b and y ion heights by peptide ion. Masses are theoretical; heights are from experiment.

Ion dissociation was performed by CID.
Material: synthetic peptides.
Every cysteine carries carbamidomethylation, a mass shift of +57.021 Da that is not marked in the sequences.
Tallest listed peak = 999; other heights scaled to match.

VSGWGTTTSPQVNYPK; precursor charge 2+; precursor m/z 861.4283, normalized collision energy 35
244.13 50 b3
407.23 160 y3
430.21 100 b4
487.23 60 b5
521.27 210 y4
588.28 70 b6
618.32 20 y11 2+
620.34 100 y5
646.83 30 y12 2+
689.33 90 b7
748.40 170 y6
768.38 270 y14 2+
790.37 90 b8
811.89 70 y15 2+
845.45 999 y7
877.41 40 b9
932.48 809 y8
1033.53 619 y9
1102.52 50 b11
1134.58 500 y10
1201.58 120 b12
1235.63 220 y11
1292.65 490 y12
1315.63 80 b13
1478.69 190 b14
1575.74 20 b15

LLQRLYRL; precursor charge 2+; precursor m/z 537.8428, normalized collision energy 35
424.76 10 y6 2+
451.27 20 y3
472.30 50 b7 2+
481.30 999 y7 2+
511.34 10 b4
564.35 20 y4
787.48 30 b6

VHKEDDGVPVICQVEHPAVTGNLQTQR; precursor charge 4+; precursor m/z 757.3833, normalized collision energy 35
404.23 59 y3
440.71 196 b8 2+
459.24 39 y8 2+
489.24 39 b9 2+
532.28 118 y4
538.77 137 b10 2+
592.82 59 y11 2+
595.31 78 b11 2+
609.30 20 b5
613.30 39 y16 3+
645.37 78 y5
651.00 98 y17 3+
661.35 98 y12 2+
670.99 59 b18 3+
675.33 59 b12 2+
684.02 20 y18 3+
704.02 39 b19 3+
716.37 999 y19 3+
724.33 59 b6
725.87 59 y13 2+
737.70 98 b20 3+
739.36 235 b13 2+
749.40 78 y20 3+
775.41 20 y14 2+
781.35 39 b7
788.89 78 b14 2+
794.72 118 b22 3+
816.43 78 y7
832.42 196 b23 3+
839.44 78 y15 2+
853.41 118 b15 2+
875.10 59 b24 3+
880.42 823 b8
908.79 20 b25 3+
917.48 98 y8
919.45 294 y16 2+
921.94 39 b16 2+
930.80 59 y25 3+
951.47 39 b26 3+
975.99 333 y17 2+
977.47 118 b9
1005.99 39 b18 2+
1016.55 39 y9
1025.53 78 y18 2+
1055.52 98 b19 2+
1074.05 685 y19 2+
1076.54 78 b10
1106.05 39 b20 2+
1184.64 20 y11
1191.58 39 b22 2+

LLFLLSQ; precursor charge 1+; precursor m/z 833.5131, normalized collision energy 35
347.19 40 y3
374.24 320 b3
460.28 110 y4
487.33 649 b4
600.41 999 b5
607.34 200 y5
687.44 569 b6
720.43 20 y6

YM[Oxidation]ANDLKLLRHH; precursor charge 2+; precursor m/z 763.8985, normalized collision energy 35
449.24 333 y3
562.32 333 y4
608.85 444 y10 2+
611.21 444 b5
675.40 555 y5
686.36 888 b11 2+
803.50 333 y6
916.58 999 y7
965.48 111 b8
1078.56 222 b9
1216.69 111 y10
1234.66 333 b10
1371.72 555 b11

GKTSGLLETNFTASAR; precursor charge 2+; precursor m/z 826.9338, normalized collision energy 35
287.17 33 b3
333.19 100 y3
374.20 67 b4
393.72 33 b8 2+
404.23 133 y4
431.22 33 b5
434.22 67 y8 2+
444.25 67 b9 2+
498.74 67 y9 2+
501.27 67 b10 2+
505.27 166 y5
544.31 166 b6
555.28 100 y10 2+
574.80 67 b11 2+
611.82 100 y11 2+
625.32 133 b12 2+
640.34 100 y12 2+
652.34 300 y6
657.39 366 b7
660.84 67 b13 2+
683.85 166 y13 2+
704.36 100 b14 2+
734.38 300 y14 2+
739.88 100 b15 2+
766.38 333 y7
786.44 566 b8
798.42 566 y15 2+
867.43 699 y8
887.48 133 b9
996.47 999 y9
1001.53 133 b10
1109.56 966 y10
1148.59 133 b11
1222.64 233 y11
1249.64 100 b12
1279.66 300 y12
1320.68 100 b13
1366.70 333 y13
1407.71 33 b14
1467.74 166 y14
1478.75 133 b15

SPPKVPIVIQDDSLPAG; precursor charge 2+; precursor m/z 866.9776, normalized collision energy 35
244.13 40 y3
357.21 20 y4
410.24 30 b4
509.31 180 b5
530.33 10 b10 2+
559.27 60 y6
606.36 10 b6
645.36 20 b12 2+
674.30 40 y7
688.87 90 b13 2+
719.45 140 b7
745.42 290 b14 2+
774.94 200 y15 2+
793.94 40 b15 2+
802.36 130 y8
818.51 230 b8
823.46 60 y16 2+
829.46 190 b16 2+
915.44 120 y9
931.60 220 b9
1014.51 30 y10
1059.66 100 b10
1174.68 80 b11
1224.65 210 y12
1289.71 80 b12
1323.72 20 y13
1376.74 40 b13
1489.83 999 b14
1548.86 40 y15

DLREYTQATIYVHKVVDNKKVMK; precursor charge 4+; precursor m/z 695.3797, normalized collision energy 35
229.12 20 b2
278.15 20 y2
339.17 20 b5 2+
374.23 100 y6 2+
377.22 30 y3
385.22 40 b3
389.69 70 b6 2+
396.91 10 y10 3+
431.74 30 y7 2+
442.60 30 y11 3+
453.72 50 b7 2+
475.62 60 y12 3+
481.28 70 y8 2+
489.24 110 b8 2+
505.32 60 y4
514.26 50 b4
529.97 110 y13 3+
530.81 320 y9 2+
539.76 80 b9 2+
567.67 150 y14 3+
573.63 100 b14 3+
594.86 150 y10 2+
596.30 100 b10 2+
601.35 240 y15 3+
606.66 70 b15 3+
625.03 140 y16 3+
633.41 80 y5
639.68 80 b16 3+
663.39 380 y11 2+
667.72 200 y17 3+
677.33 400 b5
677.84 250 b11 2+
712.92 220 y12 2+
716.04 30 b18 3+
727.37 70 b12 2+
747.45 140 y6
755.75 20 y19 3+
758.73 100 b19 3+
778.37 250 b6
794.46 999 y13 2+
795.90 130 b13 2+
798.77 40 y20 3+
801.43 90 b20 3+
834.46 140 b21 3+
851.00 320 y14 2+
859.95 40 b14 2+
862.48 100 y7
878.14 360 b22 3+
888.49 40 y22 3+
901.52 639 y15 2+
906.43 160 b7
909.48 80 b15 2+
937.04 500 y16 2+
959.02 40 b16 2+
961.55 70 y8
977.47 150 b8
1001.07 90 y17 2+
1016.53 300 b17 2+
1060.62 150 y9
1073.55 10 b18 2+
1078.52 80 b9
1188.71 20 y10
1191.60 60 b10
1453.73 10 b12

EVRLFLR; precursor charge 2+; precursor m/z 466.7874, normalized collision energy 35
175.12 80 y1
288.20 30 y2
352.73 20 y5 2+
385.22 20 b3
402.27 999 y6 2+
435.27 90 y3
548.36 90 y4
645.37 30 b5
758.46 90 b6

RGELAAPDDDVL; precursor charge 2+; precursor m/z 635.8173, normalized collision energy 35
231.17 10 y2
456.26 20 b4
461.22 10 y4
520.74 150 b10 2+
527.29 110 b5
570.27 999 b11 2+
598.33 370 b6
673.30 260 y6
695.38 10 b7
744.34 80 y7
925.44 20 b9
1040.46 170 b10
1139.53 50 b11

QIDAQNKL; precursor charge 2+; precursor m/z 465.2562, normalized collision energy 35
132.10 30 y1
242.15 230 b2
260.20 180 y2
287.17 20 y5 2+
344.68 290 y6 2+
357.18 120 b3
374.24 749 y3
399.71 390 b7 2+
401.23 70 y7 2+
428.21 70 b4
502.30 470 y4
556.27 120 b5
573.34 320 y5
670.32 100 b6
688.36 999 y6
798.41 70 b7
801.45 20 y7